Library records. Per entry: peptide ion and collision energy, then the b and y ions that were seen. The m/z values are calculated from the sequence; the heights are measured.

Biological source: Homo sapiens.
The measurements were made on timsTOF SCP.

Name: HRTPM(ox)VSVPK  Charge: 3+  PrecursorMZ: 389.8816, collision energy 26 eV
- 320.1552 | 80 <b5++>
- 343.2340 | 22 <y3+>
- 369.6894 | 83 <b6++>
- 387.2149 | 35 <y7++>
- 395.2150 | 51 <b3+>
- 413.2054 | 100 <b7++>
- 430.2660 | 49 <y4+>
- 639.3032 | 34 <b5+>
- 676.3698 | 31 <y6+>
- 738.3716 | 18 <b6+>
- 773.4226 | 37 <y7+>
- 825.4036 | 28 <b7+>

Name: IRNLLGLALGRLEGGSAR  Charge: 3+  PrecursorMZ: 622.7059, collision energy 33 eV
- 384.2354 | 43 <b3+>
- 447.2310 | 42 <y5+>
- 482.8188 | 46 <b9++>
- 497.3194 | 36 <b4+>
- 511.3295 | 25 <b10++>
- 543.8044 | 64 <y11++>
- 576.2736 | 100 <y6+>
- 589.3800 | 65 <b11++>
- 628.8571 | 74 <y13++>
- 667.4250 | 36 <b6+>
- 685.3992 | 62 <y14++>
- 689.3577 | 29 <y7+>
- 710.4434 | 58 <b13++>
- 741.9412 | 53 <y15++>
- 767.4648 | 44 <b15++>
- 780.5090 | 24 <b7+>
- 798.9626 | 43 <y16++>
- 810.9808 | 25 <b16++>
- 851.5461 | 27 <b8+>
- 1015.5643 | 5 <y10+>
- 1177.7528 | 5 <b11+>

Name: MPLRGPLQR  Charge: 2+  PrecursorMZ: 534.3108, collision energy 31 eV
- 303.1775 | 83 <y2+>
- 416.2616 | 8 <y3+>
- 498.2857 | 28 <b4+>
- 513.3143 | 100 <y4+>
- 555.3072 | 68 <b5+>
- 570.3358 | 76 <y5+>
- 726.4370 | 75 <y6+>
- 765.4440 | 36 <b7+>
- 893.5026 | 61 <b8+>